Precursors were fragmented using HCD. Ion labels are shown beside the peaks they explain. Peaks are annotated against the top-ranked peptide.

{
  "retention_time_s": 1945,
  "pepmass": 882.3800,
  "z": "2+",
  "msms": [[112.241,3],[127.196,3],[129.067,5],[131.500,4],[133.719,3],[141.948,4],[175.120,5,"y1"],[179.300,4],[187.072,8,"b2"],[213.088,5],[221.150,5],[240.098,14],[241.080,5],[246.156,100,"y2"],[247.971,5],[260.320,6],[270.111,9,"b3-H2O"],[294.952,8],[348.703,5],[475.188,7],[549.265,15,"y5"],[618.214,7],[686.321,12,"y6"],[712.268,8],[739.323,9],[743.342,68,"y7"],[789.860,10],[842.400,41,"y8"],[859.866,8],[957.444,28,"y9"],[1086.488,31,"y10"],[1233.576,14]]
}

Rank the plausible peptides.
#1 DATENFEDVGHSTDAR (confidence 99%)

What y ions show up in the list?
y1, y2, y5, y6, y7, y8, y9 and y10.

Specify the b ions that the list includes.
b2.